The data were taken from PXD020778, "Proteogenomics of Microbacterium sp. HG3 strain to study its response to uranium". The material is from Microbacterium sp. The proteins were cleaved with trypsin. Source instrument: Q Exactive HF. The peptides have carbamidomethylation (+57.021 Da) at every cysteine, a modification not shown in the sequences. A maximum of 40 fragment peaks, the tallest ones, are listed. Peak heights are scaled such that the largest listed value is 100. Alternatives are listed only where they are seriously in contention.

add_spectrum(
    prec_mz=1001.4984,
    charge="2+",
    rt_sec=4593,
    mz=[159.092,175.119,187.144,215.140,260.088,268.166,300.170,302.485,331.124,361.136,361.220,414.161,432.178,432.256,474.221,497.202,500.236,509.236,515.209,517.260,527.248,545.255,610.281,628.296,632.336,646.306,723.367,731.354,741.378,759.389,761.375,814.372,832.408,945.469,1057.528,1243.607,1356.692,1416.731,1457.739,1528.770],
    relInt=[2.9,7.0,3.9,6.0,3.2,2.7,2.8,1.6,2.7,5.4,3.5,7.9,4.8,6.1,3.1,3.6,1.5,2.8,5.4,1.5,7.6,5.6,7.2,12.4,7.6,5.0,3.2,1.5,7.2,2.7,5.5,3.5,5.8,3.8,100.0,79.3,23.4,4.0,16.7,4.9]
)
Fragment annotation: imm W 159.092, y1 175.119, a2 187.144, b2 215.140, int SGD 260.088, int LW 300.170, int SGDA 331.124, int TSGD 361.136, y3 361.220, y4 432.256, b5 474.221, a6 517.260, b6-H2O 527.248, b6 545.255, b7-H2O 628.296, y6 632.336, b7 646.306, b8-H2O 741.378, b8 759.389, y7 761.375, b9 945.469, y11 1057.528, y12 1243.607, y13 1356.692, y14 1457.739, y15 1528.770
Likeliest peptide: ITSGDATLWGPAAEAEASVR
P(correct): 99%
Chemical formula: C86H136N24O31
Monoisotopic mass: 2000.9803 Da
Matched intensity: 86%
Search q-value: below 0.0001
Precursor neutral mass: 2000.982 Da